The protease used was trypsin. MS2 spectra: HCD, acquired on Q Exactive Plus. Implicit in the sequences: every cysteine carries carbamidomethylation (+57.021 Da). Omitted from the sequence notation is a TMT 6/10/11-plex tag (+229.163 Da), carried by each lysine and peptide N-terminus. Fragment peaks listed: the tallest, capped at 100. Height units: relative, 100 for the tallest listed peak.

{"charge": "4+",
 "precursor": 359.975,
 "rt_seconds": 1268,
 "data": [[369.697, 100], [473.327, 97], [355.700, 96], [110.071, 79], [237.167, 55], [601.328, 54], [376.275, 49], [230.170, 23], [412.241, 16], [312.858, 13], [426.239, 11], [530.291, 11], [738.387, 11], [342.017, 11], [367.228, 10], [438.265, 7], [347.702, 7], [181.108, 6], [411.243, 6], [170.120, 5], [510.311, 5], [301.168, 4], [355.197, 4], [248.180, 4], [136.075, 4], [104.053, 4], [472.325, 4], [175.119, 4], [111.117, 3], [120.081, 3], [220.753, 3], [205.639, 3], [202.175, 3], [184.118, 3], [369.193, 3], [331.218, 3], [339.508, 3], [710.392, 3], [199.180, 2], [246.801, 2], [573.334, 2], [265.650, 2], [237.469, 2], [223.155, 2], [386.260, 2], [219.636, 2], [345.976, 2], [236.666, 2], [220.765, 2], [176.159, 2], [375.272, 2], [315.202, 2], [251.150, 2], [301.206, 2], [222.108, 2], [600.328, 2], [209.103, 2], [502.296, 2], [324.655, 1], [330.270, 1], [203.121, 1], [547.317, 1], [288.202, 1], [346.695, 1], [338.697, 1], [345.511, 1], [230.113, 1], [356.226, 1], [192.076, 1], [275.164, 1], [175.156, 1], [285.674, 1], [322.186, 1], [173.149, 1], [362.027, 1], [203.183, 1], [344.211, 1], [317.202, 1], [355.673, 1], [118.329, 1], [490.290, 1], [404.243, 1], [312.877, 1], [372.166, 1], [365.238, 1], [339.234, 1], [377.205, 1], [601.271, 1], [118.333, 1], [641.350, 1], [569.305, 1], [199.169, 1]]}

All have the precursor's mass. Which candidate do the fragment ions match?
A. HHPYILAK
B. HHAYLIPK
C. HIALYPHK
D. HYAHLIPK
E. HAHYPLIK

HYAHLIPK, candidate D.

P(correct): 99%
Ions assigned:
* 376.275 = y1
* 473.327 = y2
* 237.167 = y2^2
* 367.228 = b1
* 184.118 = b1^2
* 530.291 = b2
* 265.650 = b2^2
* 601.328 = b3
* 301.168 = b3^2
* 738.387 = b4
* 369.697 = b4^2
* 246.801 = b4^3
* 426.239 = b5^2
* 322.186 = b6^3
* 339.234 = a1
* 502.296 = a2
* 573.334 = a3
* 710.392 = a4
* 181.108 = int(AH-CO)
* 209.103 = int(AH)
* 223.155 = int(HL-CO)
* 251.150 = int(HL)
* 372.166 = int(YAH)
* 110.071 = Imm-H
* 136.075 = Imm-Y
* 230.170 = whole tag